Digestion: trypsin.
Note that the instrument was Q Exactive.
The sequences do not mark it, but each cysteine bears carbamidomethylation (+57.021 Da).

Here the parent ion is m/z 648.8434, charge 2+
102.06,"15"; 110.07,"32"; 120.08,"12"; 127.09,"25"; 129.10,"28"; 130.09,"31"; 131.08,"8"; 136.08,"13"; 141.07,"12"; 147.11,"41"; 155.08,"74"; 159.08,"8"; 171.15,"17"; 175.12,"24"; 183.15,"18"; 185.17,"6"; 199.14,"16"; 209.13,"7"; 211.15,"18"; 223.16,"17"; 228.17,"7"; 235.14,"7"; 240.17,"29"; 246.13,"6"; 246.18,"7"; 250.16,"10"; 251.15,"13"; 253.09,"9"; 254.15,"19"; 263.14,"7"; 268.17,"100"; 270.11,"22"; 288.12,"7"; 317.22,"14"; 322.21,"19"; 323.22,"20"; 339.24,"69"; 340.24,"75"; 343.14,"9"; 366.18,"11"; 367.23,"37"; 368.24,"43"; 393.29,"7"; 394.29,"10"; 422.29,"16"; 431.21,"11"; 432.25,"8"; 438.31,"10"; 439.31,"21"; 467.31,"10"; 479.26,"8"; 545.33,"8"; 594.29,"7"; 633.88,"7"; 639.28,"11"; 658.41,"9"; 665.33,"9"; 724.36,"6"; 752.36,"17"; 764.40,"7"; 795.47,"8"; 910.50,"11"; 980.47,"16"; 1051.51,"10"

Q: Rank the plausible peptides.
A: ASEVDHLIDAVK
Estimated confidence: high
Runners-up: none close

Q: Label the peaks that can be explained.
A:
102.06,imm. E
110.07,imm. H
129.10,y1-H2O
130.09,y1-NH3
131.08,a2
141.07,b2-H2O
147.11,y1
159.08,b2
228.17,y2-H2O
246.18,y2
270.11,b3-H2O
288.12,b3
317.22,y3
366.18,int. DHL
432.25,y4
479.26,int. DHLI
545.33,y5
639.28,b6
658.41,y6
724.36,a7
752.36,b7
795.47,y7
910.50,y8
980.47,b9
1051.51,b10

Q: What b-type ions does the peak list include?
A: b2, b3, b6, b7, b9 and b10.

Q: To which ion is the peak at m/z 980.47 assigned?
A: That peak, m/z 980.47, is b9: the first 9 residues (ASEVDHLID), charge 1+.

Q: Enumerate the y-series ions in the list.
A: y1, y2, y3, y4, y5, y6, y7 and y8.